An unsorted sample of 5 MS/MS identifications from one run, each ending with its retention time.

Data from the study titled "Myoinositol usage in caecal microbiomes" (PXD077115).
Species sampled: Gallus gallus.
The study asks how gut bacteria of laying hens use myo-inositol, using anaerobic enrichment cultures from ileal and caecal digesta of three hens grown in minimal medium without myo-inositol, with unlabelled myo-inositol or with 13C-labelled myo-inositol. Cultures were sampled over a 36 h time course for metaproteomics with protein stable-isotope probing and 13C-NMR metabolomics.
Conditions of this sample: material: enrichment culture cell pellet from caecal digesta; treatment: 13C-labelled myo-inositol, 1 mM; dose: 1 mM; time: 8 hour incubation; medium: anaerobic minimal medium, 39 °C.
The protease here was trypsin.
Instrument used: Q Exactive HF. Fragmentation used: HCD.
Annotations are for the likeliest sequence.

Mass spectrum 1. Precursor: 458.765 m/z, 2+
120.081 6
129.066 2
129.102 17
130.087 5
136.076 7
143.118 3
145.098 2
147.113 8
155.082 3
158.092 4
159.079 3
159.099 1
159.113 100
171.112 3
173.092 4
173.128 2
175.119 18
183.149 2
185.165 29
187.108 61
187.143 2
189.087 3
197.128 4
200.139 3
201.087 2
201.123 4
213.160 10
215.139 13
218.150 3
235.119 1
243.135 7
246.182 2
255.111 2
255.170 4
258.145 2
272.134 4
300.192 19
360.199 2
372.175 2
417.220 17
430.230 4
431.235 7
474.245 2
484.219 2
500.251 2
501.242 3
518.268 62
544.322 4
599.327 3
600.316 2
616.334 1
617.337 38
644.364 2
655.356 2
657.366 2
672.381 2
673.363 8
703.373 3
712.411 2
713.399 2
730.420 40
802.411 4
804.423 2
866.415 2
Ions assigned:
- 175.119: y1 +R
- 360.199: y3 +AN
- 417.220: y4 +G
- 518.268: y5 +T
- 617.337: y6 +V
- 730.420: y7 +L
- 187.108: b2 +SV
- 300.192: b3 +L
- 158.092: y1-NH3
- 272.134: y2-NH3
- 501.242: y5-NH3
- 599.327: y6-H2O
- 600.316: y6-NH3
- 712.411: y7-H2O
- 713.399: y7-NH3
- 159.113: a2
- 129.066: internal-GA
- 173.128: internal-VT-CO
- 185.165: internal-VL-CO
- 201.123: internal-VT
- 213.160: internal-VL
- 258.145: internal-VTG
Matches:
* SVLVTGANR (almost certain, 99%)
RT: 16.0 min

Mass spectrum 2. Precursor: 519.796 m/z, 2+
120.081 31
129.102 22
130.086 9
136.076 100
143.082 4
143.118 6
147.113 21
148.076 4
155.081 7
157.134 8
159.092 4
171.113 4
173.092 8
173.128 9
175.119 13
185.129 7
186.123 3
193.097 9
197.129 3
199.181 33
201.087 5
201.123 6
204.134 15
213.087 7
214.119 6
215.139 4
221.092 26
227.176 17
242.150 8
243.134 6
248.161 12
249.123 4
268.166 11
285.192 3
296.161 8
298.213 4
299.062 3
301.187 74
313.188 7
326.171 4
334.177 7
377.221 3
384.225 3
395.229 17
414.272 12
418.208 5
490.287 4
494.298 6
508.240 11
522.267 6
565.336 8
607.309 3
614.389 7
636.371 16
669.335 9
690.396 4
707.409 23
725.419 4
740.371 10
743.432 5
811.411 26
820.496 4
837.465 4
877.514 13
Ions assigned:
- 147.113: y1 +K
- 204.134: y2 +G
- 301.187: y3 +P
- 414.272: y4 +L
- 614.389: y6 +TV
- 743.432: y7 +E
- 296.161: b3 +[Gln->pyro-Glu]-QAI
- 129.102: y1-H2O
- 130.086: y1-NH3
- 186.123: y2-H2O
- 725.419: y7-H2O
- 508.240: b5-H2O
- 607.309: b6-H2O
- 155.081: a2
- 268.166: a3
Matches:
* [Gln->pyro-Glu]-QAIETVLPGK (almost certain, 99%)
RT: 31.0 min

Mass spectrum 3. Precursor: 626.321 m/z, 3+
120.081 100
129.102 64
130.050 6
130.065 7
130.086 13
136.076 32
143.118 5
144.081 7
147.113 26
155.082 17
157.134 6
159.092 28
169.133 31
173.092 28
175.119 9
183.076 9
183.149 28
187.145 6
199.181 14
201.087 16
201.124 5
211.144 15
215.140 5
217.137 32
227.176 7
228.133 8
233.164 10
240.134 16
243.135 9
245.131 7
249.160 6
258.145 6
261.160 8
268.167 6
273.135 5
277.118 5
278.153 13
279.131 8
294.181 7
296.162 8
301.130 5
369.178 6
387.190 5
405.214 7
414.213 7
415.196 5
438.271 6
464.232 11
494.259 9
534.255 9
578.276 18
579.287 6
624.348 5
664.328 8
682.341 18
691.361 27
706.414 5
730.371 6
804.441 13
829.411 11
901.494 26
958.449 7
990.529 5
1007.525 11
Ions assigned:
- 147.113: y1 +K
- 278.153: y2 +M
- 464.232: y3 +W
- 578.276: y4 +N
- 691.361: y5 +L
- 804.441: y6 +L
- 901.494: y7 +P
- 201.087: b2 +EA
- 129.102: y1-H2O
- 130.086: y1-NH3
- 183.076: b2-H2O
- 296.162: b3-H2O
- 682.341: b6-H2O
- 829.411: b7-H2O
- 958.449: b8-H2O
- 173.092: a2
- 183.149: internal-PL-CO
- 199.181: internal-LL-CO
- 211.144: internal-PL
- 215.140: internal-LE-CO
- 227.176: internal-LL
- 228.133: internal-LN
- 240.134: internal-EK-H2O
- 243.135: internal-LE
- 258.145: internal-EK
- 273.135: internal-NW-CO
- 277.118: internal-EF
- 301.130: internal-NW
- 369.178: internal-EKE-H2O
- 387.190: internal-EKE
- 405.214: internal-KEF
- 414.213: internal-LNW
- 438.271: internal-PLLN
- 534.255: internal-EKEF
- 624.348: internal-PLLNW
- 120.081: F immonium
- 159.092: W immonium
Matches:
* EALEKEFEPLLNWMK (almost certain, 99%)
RT: 44.8 min

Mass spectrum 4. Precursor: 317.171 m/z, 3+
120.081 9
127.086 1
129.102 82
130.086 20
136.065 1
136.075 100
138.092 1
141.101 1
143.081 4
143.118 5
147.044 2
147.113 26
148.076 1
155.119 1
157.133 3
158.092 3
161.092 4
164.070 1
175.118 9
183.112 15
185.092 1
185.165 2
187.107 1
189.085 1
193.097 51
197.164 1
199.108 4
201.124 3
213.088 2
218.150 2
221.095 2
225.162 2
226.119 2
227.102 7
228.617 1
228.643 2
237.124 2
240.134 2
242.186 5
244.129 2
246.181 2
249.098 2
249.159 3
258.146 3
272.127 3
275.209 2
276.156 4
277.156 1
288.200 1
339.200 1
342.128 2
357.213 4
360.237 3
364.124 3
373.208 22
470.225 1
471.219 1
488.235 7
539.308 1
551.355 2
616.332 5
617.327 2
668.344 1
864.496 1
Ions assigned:
- 147.113: y1 +K
- 276.156: y2 +E
- 373.208: y3 +P
- 187.107: y3^2+
- 488.235: y4 +D
- 616.332: y5 +K
- 221.095: b2 +GY
- 129.102: y1-H2O
- 130.086: y1-NH3
- 258.146: y2-H2O
- 470.225: y4-H2O
- 193.097: a2
- 185.092: internal-DP-CO
- 199.108: internal-PE-CO
- 213.088: internal-DP
- 227.102: internal-PE
- 242.186: internal-LK
- 244.129: internal-KD
- 249.159: internal-YL-CO
- 277.156: internal-YL
- 342.128: internal-DPE
- 357.213: internal-LKD
- 136.075: Y immonium
Matches:
* GYLKDPEK (almost certain, 99%)
RT: 13.6 min

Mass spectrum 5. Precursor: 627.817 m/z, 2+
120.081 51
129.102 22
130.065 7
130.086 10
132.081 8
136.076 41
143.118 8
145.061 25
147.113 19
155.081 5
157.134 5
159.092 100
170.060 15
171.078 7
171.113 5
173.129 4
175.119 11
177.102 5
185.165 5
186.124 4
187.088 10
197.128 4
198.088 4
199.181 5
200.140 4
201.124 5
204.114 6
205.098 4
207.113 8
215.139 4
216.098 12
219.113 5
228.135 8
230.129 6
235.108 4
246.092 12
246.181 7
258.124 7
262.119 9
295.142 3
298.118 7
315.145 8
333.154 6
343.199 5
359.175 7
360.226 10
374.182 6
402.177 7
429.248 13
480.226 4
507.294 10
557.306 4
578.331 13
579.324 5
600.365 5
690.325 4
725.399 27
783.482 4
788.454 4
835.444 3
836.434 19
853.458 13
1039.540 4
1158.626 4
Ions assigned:
- 147.113: y1 +K
- 246.181: y2 +V
- 360.226: y3 +N
- 507.294: y4 +F
- 578.331: y5 +A
- 725.399: y6 +F
- 853.458: y7 +Q
- 1039.540: y8 +W
- 145.061: b2 +SG
- 216.098: b3 +A
- 402.177: b4 +W
- 129.102: y1-H2O
- 130.086: y1-NH3
- 343.199: y3-NH3
- 836.434: y7-NH3
- 198.088: b3-H2O
- 374.182: a4
- 219.113: internal-FA
- 230.129: internal-AW-CO
- 258.124: internal-AW
- 262.119: internal-FN
- 315.145: internal-WQ
- 333.154: internal-AFN
- 480.226: internal-FAFN
- 120.081: F immonium
- 159.092: W immonium
Matches:
* SGAWQFAFNVK (almost certain, 99%)
RT: 37.0 min